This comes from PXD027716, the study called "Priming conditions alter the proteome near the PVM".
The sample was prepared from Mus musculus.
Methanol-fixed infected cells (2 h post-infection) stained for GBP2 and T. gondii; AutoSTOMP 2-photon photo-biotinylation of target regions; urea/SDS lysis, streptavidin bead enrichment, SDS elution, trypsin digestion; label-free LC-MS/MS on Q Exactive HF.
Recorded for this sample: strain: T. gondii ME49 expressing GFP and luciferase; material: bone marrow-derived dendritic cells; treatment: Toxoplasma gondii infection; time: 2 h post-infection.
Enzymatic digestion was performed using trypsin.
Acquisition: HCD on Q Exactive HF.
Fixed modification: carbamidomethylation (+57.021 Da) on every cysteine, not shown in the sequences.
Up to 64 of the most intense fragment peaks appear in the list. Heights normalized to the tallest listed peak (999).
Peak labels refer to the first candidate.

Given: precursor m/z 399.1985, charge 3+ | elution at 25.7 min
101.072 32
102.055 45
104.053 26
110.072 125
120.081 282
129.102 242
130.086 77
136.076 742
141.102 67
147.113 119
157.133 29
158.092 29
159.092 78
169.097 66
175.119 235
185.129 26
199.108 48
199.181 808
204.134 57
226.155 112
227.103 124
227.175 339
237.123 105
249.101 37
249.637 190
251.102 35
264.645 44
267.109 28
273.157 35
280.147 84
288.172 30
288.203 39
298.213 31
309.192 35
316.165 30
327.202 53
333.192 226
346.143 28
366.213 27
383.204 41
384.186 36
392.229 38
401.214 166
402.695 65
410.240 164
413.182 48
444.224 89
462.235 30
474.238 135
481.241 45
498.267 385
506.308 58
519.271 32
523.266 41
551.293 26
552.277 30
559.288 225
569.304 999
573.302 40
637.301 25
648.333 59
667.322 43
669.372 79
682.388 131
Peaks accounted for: 147.113 [y1 +K], 333.192 [y2 +W], 462.235 [y3 +E], 559.288 [y4 +P], 280.147 [y4^2], 226.155 [b2 +KP], 327.202 [b3 +T], 474.238 [b4 +M[Oxidation]], 637.301 [b5 +Y], 129.102 [y1-18], 130.086 [y1-17], 316.165 [y2-17], 444.224 [y3-18], 309.192 [b3-18], 410.240 [b4-64], 573.302 [b5-64], 346.143 [int PTM[Oxidation]], 413.182 [int PEW], 102.055 [imm E], 104.053 [imm M], 136.076 [imm Y], 159.092 [imm W]
Call: KPTM[Oxidation]YPEWK, 0.99
Modified residues: oxidation on M4 | Molecular formula: C56H82N12O15S | Monoisotopic mass: 1194.5743 Da | Error: -0.6 ppm | Bond coverage: 7 of 8 | Precursor neutral mass: 1194.574 Da | Residues the ladder does not order: K1-P2
Looks chimeric with: IIAPPER (2+), giving 175.119 [y1], 227.175 [b2], 298.213 [b3], 401.214 [y3], 498.267 [y4], 569.304 [y5], 682.388 [y6]